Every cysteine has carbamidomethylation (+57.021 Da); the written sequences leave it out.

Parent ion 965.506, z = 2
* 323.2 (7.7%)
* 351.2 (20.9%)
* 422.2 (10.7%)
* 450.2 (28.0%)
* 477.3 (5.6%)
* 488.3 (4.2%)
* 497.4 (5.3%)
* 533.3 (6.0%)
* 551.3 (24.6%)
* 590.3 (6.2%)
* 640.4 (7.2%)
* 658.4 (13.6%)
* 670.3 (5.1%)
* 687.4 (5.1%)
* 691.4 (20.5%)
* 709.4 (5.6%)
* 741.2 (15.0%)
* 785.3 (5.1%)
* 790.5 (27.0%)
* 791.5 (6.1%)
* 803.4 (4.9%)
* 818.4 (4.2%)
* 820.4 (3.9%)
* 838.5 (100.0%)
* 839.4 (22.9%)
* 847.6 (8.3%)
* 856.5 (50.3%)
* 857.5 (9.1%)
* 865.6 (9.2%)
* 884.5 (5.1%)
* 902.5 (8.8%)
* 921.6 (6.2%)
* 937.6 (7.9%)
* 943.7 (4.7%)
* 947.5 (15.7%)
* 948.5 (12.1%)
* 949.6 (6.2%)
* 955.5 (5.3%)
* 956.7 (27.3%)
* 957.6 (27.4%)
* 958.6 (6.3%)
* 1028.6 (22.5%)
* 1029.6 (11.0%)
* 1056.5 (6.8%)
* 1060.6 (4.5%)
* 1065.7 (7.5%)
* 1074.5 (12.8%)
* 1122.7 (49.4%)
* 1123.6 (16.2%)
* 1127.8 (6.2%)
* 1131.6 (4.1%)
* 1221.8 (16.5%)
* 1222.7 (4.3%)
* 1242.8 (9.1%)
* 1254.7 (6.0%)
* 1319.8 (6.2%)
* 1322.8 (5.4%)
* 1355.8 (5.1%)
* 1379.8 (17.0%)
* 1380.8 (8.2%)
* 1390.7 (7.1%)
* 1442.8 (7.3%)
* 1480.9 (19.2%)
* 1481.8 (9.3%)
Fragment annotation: a4 323.2 | b4 351.2 | a5 422.2 | b5 450.2 | y5 477.3 | b6-H2O 533.3 | b6 551.3 | b7-H2O 590.3 | y6 640.4 | b8-H2O 691.4 | b8 709.4 | y15^2+ 741.2 | b9-H2O or y16^2+ 790.5 | y8-H2O 820.4 | y8 838.5 | y8 iso1 839.4 | b10-H2O 847.6 | b10 865.6 | b11-NH3 947.5 | p-H2O^2+ 956.7 | y10 1065.7 | y11 1122.7 | y11 iso1 1123.6 | y12 1221.8 | y12 iso1 1222.7 | y13 1322.8 | y14 1379.8 | y14 iso1 1380.8 | y15 1480.9 | y15 iso1 1481.8
Candidate peptides:
1. (pyro)-QPAAVTGTVGVKPTYGGTSR, probability 99%
Matched intensity: 63% | Cleavages seen: 10 of 19 | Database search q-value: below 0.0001 | Observed mass: 1928.997 Da | Order taken from the database: Q1-A4, V11-K12, P13-T14, G16-R20

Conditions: The sample was prepared from Cutibacterium granulosum DSM 20700. Digestion was done with trypsin. Note that the data were acquired on Orbitrap Fusion Lumos with CID fragmentation. Fragments were measured at unit resolution, so match them within 0.5 m/z.